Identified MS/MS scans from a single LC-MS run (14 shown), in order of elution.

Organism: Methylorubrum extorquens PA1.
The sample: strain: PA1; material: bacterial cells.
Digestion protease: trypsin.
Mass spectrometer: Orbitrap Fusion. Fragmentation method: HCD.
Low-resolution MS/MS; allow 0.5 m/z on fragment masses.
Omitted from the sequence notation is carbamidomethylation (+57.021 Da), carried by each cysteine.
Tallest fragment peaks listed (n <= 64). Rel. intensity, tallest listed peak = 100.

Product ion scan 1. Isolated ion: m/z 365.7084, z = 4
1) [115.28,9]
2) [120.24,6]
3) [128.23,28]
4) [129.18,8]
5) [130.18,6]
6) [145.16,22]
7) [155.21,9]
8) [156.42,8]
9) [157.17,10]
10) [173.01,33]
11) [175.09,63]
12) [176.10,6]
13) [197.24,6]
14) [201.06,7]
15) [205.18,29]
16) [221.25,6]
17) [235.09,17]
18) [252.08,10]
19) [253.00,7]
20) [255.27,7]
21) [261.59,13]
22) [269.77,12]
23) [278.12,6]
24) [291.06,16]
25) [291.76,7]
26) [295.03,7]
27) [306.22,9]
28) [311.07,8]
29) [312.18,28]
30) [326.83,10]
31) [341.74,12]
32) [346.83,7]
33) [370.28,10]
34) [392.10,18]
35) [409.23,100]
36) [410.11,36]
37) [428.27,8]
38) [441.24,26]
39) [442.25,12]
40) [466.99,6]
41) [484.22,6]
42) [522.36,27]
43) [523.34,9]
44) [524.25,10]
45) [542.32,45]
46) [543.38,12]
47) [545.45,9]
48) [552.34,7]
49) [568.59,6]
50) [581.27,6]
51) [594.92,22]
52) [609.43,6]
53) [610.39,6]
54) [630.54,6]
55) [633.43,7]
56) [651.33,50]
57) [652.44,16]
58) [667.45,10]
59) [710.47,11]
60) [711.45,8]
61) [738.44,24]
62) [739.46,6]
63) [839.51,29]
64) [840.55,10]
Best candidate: VTAVRNPAELPHR
Confidence in the match: 0.99
Bonds covered: 9 of 12 | Order not shown by the fragments: V1-T2, R5-P7
Fragment matches:
* 173.01 = a2
* 175.09 = y1
* 201.06 = b2
* 205.18 = y3^2+
* 312.18 = y2
* 409.23 = y3
* 410.11 = y3 M+1
* 522.36 = y4
* 523.34 = y4 M+1
* 545.45 = y9^2+
* 594.92 = y10^2+
* 630.54 = y11^2+
* 633.43 = y5-H2O
* 651.33 = y5
* 652.44 = y5 M+1
* 738.44 = b7
* 739.46 = b7 M+1

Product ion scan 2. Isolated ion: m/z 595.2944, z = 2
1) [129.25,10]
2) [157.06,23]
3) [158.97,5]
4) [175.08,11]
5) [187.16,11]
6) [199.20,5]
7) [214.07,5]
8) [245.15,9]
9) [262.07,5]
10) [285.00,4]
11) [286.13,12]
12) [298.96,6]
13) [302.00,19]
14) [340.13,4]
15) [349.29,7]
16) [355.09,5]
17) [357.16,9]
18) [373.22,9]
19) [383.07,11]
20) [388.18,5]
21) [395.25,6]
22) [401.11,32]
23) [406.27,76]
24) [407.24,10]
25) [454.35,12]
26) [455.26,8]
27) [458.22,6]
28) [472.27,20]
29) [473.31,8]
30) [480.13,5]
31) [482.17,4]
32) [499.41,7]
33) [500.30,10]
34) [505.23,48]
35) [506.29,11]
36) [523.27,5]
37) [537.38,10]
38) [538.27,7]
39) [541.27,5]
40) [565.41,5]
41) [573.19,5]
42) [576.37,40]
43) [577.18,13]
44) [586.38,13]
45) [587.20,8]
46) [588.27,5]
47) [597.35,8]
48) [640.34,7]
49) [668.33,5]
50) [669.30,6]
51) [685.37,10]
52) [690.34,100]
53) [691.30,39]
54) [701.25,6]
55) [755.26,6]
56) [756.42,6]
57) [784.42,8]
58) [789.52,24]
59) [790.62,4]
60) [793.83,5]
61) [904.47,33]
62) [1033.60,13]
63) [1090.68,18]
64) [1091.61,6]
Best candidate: VGEDVNAVGSSR
Confidence in the match: 0.99
Bonds covered: 11 of 11 | Order not shown by the fragments: none
Fragment matches:
* 129.25 = a2
* 157.06 = b2
* 175.08 = y1
* 245.15 = y2-NH3
* 262.07 = y2
* 286.13 = b3
* 349.29 = y3
* 373.22 = a4
* 383.07 = b4-H2O
* 388.18 = y4-H2O
* 395.25 = y8^2+
* 401.11 = b4
* 406.27 = y4
* 407.24 = y4 M+1
* 472.27 = a5
* 482.17 = b5-H2O
* 500.30 = b5
* 505.23 = y5
* 506.29 = y5 M+1
* 576.37 = y6
* 577.18 = y6 M+1
* 586.38 = precursor-H2O^2+
* 597.35 = b6-NH3
* 668.33 = b7-NH3
* 685.37 = b7
* 690.34 = y7
* 691.30 = y7 M+1
* 756.42 = a8
* 784.42 = b8
* 789.52 = y8
* 790.62 = y8 M+1
* 904.47 = y9
* 1033.60 = y10
* 1090.68 = y11
* 1091.61 = y11 M+1

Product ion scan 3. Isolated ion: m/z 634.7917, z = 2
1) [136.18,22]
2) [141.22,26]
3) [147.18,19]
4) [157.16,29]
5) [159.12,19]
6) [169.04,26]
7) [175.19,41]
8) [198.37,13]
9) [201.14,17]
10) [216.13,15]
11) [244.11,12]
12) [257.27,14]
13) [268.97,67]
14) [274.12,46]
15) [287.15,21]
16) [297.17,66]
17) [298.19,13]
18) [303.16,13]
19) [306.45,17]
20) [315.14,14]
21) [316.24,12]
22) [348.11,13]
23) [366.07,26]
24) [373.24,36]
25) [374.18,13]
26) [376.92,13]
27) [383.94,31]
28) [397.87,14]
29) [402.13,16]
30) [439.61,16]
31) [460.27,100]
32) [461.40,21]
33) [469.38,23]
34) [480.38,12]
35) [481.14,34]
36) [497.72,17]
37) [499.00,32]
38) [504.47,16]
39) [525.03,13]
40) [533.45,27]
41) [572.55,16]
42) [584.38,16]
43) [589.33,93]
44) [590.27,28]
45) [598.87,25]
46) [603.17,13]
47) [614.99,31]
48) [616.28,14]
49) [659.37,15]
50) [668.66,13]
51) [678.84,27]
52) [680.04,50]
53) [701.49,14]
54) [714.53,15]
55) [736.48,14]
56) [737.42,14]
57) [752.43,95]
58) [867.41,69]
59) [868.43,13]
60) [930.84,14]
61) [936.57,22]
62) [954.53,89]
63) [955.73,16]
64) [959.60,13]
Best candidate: EGGASDYESVVR
Confidence in the match: 0.99
Bonds covered: 9 of 11 | Order not shown by the fragments: E1-G3
Fragment matches:
* 136.18 = immonium Y
* 157.16 = y1-H2O
* 159.12 = a2
* 169.04 = b2-H2O
* 175.19 = y1
* 216.13 = a3
* 244.11 = b3
* 274.12 = y2
* 287.15 = a4
* 297.17 = b4-H2O
* 315.14 = b4
* 373.24 = y3
* 376.92 = y6^2+
* 402.13 = b5
* 460.27 = y4
* 461.40 = y4 M+1
* 589.33 = y5
* 590.27 = y5 M+1
* 752.43 = y6
* 867.41 = y7
* 868.43 = y7 M+1
* 954.53 = y8

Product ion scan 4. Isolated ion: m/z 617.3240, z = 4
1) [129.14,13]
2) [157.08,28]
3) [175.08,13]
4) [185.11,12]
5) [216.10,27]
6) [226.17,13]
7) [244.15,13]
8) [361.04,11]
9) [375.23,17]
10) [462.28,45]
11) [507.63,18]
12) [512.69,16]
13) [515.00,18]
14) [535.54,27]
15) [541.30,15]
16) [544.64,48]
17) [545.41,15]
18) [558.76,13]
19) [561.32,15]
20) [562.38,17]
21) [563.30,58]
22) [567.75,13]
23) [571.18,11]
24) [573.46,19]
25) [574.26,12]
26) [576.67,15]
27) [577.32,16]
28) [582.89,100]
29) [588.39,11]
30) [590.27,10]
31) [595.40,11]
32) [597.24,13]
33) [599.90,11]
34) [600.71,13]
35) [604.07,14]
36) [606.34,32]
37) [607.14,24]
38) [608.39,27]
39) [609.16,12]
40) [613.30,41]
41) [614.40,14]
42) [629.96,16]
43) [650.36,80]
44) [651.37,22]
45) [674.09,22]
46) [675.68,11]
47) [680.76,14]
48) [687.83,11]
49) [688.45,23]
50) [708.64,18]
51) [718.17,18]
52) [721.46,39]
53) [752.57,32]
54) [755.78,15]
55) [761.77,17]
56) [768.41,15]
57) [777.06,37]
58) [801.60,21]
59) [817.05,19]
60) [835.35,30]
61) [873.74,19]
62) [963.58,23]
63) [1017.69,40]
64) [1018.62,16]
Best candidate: ALDKIFILHADHEQNASTSTVR
Confidence in the match: 0.99
Bonds covered: 15 of 21 | Order not shown by the fragments: A1-L2, D3-I5, A10-H12, T20-V21
Fragment matches:
* 157.08 = a2 or y1-H2O
* 175.08 = y1
* 185.11 = b2
* 375.23 = y3
* 462.28 = y4
* 541.30 = b5
* 544.64 = b14^3+
* 563.30 = y5
* 582.89 = b15^3+
* 606.34 = b16^3+ or y11-H2O^2+
* 650.36 = y6
* 651.37 = y6 M+1
* 687.83 = b12^2+
* 688.45 = b6
* 708.64 = y13^2+
* 721.46 = y7
* 752.57 = b13^2+
* 777.06 = y14^2+
* 801.60 = b7
* 835.35 = y8
* 873.74 = b15^2+
* 963.58 = y9 or y17^2+

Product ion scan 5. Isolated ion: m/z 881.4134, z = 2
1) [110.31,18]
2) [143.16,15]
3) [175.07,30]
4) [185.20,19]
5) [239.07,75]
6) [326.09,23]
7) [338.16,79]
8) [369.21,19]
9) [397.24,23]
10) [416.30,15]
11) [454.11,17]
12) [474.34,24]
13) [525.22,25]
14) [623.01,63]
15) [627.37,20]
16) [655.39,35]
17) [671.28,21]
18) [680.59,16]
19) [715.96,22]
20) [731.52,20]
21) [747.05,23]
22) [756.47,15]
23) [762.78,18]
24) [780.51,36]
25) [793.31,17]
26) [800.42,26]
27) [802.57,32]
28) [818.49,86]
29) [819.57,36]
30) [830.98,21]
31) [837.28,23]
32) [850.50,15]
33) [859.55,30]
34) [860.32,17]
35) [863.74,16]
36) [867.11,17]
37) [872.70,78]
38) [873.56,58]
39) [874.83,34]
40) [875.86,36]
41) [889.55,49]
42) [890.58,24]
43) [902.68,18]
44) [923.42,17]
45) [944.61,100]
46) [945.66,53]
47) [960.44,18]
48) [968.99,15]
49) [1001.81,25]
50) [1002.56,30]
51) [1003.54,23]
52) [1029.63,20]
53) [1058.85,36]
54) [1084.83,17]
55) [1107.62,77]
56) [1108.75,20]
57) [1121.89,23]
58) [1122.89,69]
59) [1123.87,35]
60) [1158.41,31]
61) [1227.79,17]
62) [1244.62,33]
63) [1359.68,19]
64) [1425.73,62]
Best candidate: TTEADHYAAAQELWR
Confidence in the match: 0.99
Bonds covered: 11 of 14 | Order not shown by the fragments: Q11-E12, L13-R15
Fragment matches:
* 110.31 = immonium H
* 175.07 = y1 or a2
* 185.20 = b2-H2O
* 474.34 = y3
* 623.01 = y10^2+
* 627.37 = a6
* 655.39 = b6
* 680.59 = y11^2+
* 715.96 = y12^2+
* 731.52 = y5
* 780.51 = y13^2+
* 800.42 = b7-H2O
* 802.57 = y6
* 818.49 = b7
* 819.57 = b7 M+1
* 830.98 = y14^2+
* 872.70 = precursor-H2O^2+
* 889.55 = b8
* 890.58 = b8 M+1
* 944.61 = y8
* 945.66 = y8 M+1
* 960.44 = b9
* 1107.62 = y9
* 1108.75 = y9 M+1
* 1227.79 = y10-NH3
* 1244.62 = y10
* 1359.68 = y11

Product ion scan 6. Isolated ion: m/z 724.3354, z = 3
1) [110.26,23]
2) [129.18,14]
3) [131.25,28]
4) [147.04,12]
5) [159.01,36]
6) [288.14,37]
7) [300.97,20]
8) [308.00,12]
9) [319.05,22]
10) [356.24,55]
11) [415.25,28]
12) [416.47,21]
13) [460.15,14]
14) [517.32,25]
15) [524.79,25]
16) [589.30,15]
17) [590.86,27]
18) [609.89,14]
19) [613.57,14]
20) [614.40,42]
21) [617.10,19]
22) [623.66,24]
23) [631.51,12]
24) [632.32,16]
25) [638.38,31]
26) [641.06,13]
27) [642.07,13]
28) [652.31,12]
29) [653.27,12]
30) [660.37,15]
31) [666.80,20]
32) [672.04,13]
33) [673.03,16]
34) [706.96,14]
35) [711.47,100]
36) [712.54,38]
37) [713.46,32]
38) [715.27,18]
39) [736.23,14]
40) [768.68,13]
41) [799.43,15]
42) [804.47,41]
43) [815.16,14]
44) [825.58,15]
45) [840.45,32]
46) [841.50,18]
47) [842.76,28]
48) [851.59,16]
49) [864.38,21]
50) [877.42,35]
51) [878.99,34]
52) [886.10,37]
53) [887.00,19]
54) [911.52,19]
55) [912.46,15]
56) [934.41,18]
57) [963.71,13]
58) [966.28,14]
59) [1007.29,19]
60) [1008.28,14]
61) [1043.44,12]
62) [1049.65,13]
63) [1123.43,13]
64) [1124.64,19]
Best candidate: SAEIYHYMQHASDYGLSAK
Confidence in the match: 0.99
Bonds covered: 12 of 18 | Order not shown by the fragments: S1-A2, H6-Y7, M8-Q9, S12-D13, Y14-G15, L16-S17
Fragment matches:
* 147.04 = y1
* 159.01 = b2
* 288.14 = b3
* 524.79 = y10^2+
* 638.38 = y6
* 652.31 = b17^3+
* 804.47 = y14^2+
* 840.45 = y8
* 841.50 = y8 M+1
* 864.38 = b7
* 877.42 = b15^2+
* 886.10 = y15^2+
* 911.52 = y9
* 1007.29 = y17^2+
* 1123.43 = b9

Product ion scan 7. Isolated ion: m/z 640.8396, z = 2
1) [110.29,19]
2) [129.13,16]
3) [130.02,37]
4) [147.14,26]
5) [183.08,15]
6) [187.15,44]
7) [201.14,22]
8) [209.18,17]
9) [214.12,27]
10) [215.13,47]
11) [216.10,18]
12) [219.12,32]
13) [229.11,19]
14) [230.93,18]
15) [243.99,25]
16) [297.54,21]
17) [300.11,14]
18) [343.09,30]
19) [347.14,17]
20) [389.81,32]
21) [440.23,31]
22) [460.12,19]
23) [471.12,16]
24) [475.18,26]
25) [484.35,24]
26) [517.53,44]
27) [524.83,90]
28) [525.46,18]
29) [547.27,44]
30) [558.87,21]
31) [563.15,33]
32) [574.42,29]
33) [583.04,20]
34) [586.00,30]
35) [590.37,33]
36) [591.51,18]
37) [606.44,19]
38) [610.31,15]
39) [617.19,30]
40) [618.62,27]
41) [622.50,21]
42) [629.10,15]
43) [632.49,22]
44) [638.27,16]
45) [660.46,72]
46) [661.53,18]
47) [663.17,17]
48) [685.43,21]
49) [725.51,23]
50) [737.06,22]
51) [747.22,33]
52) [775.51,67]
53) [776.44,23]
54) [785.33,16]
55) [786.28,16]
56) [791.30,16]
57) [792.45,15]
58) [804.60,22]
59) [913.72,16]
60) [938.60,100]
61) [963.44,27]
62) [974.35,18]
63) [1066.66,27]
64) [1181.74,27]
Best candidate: VDQYDITVTVK
Confidence in the match: 0.99
Bonds covered: 8 of 10 | Order not shown by the fragments: T7-V8, T9-V10
Fragment matches:
* 129.13 = y1-H2O
* 147.14 = y1
* 187.15 = a2
* 215.13 = b2
* 343.09 = b3
* 347.14 = y3
* 547.27 = y5
* 660.46 = y6
* 661.53 = y6 M+1
* 775.51 = y7
* 776.44 = y7 M+1
* 938.60 = y8
* 1066.66 = y9
* 1181.74 = y10

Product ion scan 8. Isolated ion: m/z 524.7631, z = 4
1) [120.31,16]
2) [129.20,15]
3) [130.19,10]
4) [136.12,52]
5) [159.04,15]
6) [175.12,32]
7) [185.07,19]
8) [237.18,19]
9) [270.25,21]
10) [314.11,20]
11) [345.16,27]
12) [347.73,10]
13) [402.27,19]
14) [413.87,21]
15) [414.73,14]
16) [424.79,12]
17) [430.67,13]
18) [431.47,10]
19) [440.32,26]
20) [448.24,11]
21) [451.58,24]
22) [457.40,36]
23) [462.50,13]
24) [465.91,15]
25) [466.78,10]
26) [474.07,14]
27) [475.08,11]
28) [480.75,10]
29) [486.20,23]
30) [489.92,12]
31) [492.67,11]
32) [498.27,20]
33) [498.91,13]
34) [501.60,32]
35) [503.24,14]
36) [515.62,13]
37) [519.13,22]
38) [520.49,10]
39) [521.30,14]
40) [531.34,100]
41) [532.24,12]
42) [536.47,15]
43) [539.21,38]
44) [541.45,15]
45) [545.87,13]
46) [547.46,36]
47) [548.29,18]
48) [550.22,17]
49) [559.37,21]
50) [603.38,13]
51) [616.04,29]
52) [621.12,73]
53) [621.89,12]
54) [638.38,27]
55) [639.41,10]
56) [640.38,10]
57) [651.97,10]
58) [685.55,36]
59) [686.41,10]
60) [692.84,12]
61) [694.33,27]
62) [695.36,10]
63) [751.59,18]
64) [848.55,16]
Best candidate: EQHAAHGLSWLATYGEAVR
Confidence in the match: 0.99
Bonds covered: 7 of 18 | Order not shown by the fragments: E1-W10, A12-T13, A17-V18
Fragment matches:
* 136.12 = immonium Y
* 159.04 = immonium W
* 175.12 = y1
* 345.16 = y3
* 448.24 = b4-H2O
* 457.40 = b9-H2O^2+
* 474.07 = y4
* 531.34 = y5
* 532.24 = y5 M+1
* 559.37 = b10^2+
* 616.04 = b11^2+
* 694.33 = y6
* 695.36 = y6 M+1

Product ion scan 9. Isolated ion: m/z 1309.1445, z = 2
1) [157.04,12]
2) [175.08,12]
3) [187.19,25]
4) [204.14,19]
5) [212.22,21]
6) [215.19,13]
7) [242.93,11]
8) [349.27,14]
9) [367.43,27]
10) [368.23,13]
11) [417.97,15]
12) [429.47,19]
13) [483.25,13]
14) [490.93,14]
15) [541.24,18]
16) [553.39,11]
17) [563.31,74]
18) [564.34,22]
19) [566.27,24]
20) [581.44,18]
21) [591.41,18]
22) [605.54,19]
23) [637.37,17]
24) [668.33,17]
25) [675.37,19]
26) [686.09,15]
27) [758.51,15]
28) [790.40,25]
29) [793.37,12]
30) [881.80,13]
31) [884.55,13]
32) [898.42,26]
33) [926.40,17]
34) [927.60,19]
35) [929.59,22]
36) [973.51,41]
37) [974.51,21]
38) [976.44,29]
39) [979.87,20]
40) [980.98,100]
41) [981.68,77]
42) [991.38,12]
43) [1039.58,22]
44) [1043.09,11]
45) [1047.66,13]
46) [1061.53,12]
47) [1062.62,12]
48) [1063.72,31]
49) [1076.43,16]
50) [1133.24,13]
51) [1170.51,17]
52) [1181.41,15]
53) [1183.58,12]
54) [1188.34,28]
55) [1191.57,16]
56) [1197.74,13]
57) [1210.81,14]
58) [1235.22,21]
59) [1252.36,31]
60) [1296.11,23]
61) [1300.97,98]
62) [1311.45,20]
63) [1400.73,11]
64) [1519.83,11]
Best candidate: EIWLDGERVVGGEDAAEVEPVYGK
Confidence in the match: 0.99
Bonds covered: 9 of 23 | Order not shown by the fragments: E1-I2, W3-D5, G6-V9, G11-D14, A16-E19, P20-V21, G23-K24
Fragment matches:
* 187.19 = y2-NH3
* 204.14 = y2
* 215.19 = a2
* 242.93 = b2
* 349.27 = y3-H2O
* 367.43 = y3
* 563.31 = y5
* 564.34 = y5 M+1
* 675.37 = y6-NH3
* 973.51 = y9-H2O
* 974.51 = y9-H2O M+1
* 980.98 = y19^2+
* 991.38 = y9
* 1062.62 = y10
* 1188.34 = y22^2+
* 1197.74 = b10
* 1300.97 = precursor-NH3^2+
* 1519.83 = y15

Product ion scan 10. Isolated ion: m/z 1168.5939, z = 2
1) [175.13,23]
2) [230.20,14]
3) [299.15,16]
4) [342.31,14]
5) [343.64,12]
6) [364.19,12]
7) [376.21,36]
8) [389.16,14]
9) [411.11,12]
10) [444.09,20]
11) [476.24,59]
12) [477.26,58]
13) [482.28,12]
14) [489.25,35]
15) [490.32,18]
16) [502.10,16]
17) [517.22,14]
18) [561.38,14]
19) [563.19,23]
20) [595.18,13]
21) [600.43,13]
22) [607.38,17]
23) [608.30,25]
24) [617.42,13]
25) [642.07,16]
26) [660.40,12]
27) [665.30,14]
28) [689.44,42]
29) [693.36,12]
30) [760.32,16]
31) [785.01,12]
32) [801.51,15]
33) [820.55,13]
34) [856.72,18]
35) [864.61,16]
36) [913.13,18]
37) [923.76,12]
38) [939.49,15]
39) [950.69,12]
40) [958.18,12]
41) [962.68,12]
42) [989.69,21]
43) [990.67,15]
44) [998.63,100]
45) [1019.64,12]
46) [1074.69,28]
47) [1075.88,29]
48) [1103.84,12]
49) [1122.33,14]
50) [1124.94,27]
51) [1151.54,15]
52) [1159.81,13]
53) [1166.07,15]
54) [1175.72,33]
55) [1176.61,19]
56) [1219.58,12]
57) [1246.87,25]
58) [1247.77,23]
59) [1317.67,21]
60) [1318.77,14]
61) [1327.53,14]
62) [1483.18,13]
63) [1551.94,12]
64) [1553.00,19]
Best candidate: ILDPSSGDAYAATGNTLSIISNR
Confidence in the match: 0.99
Bonds covered: 10 of 22 | Order not shown by the fragments: I1-D3, P4-D8, A9-Y10, G14-L17, S18-I19, S21-N22
Fragment matches:
* 175.13 = y1
* 342.31 = b3
* 376.21 = y3
* 489.25 = y4
* 689.44 = y6
* 1019.64 = b10
* 1074.69 = y10
* 1159.81 = precursor-H2O^2+
* 1175.72 = y11
* 1176.61 = y11 M+1
* 1246.87 = y12
* 1247.77 = y12 M+1
* 1317.67 = y13
* 1318.77 = y13 M+1
* 1551.94 = y15

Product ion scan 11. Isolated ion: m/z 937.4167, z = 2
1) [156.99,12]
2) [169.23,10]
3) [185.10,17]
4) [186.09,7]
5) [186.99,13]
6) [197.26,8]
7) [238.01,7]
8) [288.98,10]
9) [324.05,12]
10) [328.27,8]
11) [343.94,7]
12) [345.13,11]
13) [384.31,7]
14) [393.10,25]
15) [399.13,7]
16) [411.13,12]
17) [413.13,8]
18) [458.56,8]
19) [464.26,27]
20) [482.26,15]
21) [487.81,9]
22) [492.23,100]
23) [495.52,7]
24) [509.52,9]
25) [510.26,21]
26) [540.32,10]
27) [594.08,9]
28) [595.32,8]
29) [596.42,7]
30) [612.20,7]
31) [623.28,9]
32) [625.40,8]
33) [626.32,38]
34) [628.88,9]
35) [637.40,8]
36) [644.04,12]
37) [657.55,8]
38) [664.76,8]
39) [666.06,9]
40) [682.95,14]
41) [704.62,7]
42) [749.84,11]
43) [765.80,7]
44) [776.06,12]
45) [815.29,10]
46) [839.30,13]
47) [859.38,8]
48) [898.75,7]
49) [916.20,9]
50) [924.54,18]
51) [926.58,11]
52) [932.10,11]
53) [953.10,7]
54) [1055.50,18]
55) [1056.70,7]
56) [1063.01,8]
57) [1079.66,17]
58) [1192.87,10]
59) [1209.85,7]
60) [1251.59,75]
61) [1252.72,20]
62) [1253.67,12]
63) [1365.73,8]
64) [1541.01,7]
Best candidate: (-17.03)-QDPSVIPVMCCDTVNR
Confidence in the match: 0.90
Bonds covered: 7 of 15 | Order not shown by the fragments: Q1-P3, P7-V8, C10-V14, N15-R16
Fragment matches:
* 288.98 = y2
* 324.05 = b3
* 393.10 = b4-H2O
* 411.13 = b4
* 482.26 = a5
* 492.23 = b5-H2O
* 510.26 = b5
* 623.28 = b6
* 626.32 = y10^2+
* 682.95 = y11^2+
* 776.06 = y13^2+
* 924.54 = y7
* 1055.50 = y8
* 1056.70 = y8 M+1
* 1251.59 = y10
* 1252.72 = y10 M+1

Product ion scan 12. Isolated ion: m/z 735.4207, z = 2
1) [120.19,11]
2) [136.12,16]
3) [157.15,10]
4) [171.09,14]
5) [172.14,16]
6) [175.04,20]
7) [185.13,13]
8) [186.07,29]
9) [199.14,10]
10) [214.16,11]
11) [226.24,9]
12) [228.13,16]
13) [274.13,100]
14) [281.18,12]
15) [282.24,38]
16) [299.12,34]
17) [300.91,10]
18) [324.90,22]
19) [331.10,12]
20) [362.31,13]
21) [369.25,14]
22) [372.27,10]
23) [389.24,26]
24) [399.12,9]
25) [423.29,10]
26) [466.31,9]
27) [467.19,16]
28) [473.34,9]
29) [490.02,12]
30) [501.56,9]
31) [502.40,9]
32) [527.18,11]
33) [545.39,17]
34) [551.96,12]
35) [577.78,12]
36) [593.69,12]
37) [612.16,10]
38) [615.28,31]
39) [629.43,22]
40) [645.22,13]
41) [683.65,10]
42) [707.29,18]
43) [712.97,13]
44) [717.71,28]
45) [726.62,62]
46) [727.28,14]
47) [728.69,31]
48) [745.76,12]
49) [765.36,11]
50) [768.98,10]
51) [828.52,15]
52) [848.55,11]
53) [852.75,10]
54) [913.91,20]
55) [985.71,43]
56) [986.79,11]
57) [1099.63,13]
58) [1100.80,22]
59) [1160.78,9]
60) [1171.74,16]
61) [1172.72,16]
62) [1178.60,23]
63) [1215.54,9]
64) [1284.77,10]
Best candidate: QGLADGSLLLIDVR
Confidence in the match: 0.99
Bonds covered: 10 of 13 | Order not shown by the fragments: Q1-G2, G6-S7
Fragment matches:
* 157.15 = y1-H2O
* 175.04 = y1
* 186.07 = b2
* 274.13 = y2
* 281.18 = b3-H2O
* 282.24 = b3-NH3
* 299.12 = b3
* 372.27 = y3-NH3
* 389.24 = y3
* 467.19 = b5-H2O
* 615.28 = y5
* 629.43 = b7
* 726.62 = precursor-H2O^2+
* 728.69 = y6
* 985.71 = y9
* 986.79 = y9 M+1
* 1100.80 = y10
* 1171.74 = y11
* 1178.60 = b12-H2O
* 1284.77 = y12

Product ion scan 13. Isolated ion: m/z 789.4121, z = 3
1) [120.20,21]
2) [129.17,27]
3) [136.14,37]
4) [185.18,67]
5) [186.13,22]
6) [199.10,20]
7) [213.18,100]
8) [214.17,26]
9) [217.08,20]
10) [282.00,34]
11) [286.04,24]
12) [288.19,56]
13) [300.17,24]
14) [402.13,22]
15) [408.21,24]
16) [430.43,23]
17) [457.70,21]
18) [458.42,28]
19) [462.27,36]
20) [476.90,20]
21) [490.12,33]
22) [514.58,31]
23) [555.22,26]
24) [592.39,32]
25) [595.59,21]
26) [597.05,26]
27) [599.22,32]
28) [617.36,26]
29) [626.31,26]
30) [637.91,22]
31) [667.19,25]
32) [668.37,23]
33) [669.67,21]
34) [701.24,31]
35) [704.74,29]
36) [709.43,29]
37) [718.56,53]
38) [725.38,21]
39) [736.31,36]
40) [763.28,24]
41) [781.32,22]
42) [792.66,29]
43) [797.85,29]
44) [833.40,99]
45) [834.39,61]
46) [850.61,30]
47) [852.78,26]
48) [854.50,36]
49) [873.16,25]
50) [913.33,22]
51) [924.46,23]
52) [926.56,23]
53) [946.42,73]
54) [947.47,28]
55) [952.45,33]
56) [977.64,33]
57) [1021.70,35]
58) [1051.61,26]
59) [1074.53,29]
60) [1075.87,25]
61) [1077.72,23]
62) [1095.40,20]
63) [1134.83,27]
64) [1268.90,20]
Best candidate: VLLTDATHAAGLEGALDDLSDLR
Confidence in the match: 0.90
Bonds covered: 7 of 22 | Order not shown by the fragments: V1-L2, L3-D5, A6-E13, G14-A15, D17-L19, S20-D21, L22-R23
Fragment matches:
* 185.18 = a2
* 213.18 = b2
* 288.19 = y2
* 490.12 = y4
* 637.91 = b13-H2O^2+
* 833.40 = y7
* 834.39 = y7 M+1
* 913.33 = y18^2+
* 946.42 = y8
* 947.47 = y8 M+1
* 1074.53 = y10
* 1077.72 = y21^2+

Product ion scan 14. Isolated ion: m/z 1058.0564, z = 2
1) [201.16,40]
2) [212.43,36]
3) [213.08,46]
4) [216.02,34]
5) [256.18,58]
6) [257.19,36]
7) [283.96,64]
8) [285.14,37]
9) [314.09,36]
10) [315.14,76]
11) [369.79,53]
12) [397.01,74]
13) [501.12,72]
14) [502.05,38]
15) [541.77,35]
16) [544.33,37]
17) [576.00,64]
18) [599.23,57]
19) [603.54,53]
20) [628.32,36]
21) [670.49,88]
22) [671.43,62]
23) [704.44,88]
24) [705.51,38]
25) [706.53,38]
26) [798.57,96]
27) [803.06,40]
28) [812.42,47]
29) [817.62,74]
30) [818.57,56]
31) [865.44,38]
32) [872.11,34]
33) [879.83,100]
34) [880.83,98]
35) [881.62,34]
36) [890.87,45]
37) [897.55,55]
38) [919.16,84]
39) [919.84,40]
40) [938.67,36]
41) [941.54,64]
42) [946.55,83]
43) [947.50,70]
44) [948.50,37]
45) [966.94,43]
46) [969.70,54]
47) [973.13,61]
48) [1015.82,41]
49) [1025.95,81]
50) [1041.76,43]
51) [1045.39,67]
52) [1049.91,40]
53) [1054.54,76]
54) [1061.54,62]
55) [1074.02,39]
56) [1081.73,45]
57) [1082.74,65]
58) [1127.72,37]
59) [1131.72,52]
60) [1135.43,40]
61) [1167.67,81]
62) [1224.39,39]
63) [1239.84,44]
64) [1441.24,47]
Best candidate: FMPWISNLTQVQGPDILR
Confidence in the match: 0.90
Bonds covered: 5 of 17 | Order not shown by the fragments: F1-M2, P3-N7, L8-Q10, G13-R18
Fragment matches:
* 544.33 = b4-H2O
* 670.49 = y6
* 798.57 = y7
* 897.55 = y8
* 919.16 = y16^2+
* 1239.84 = y11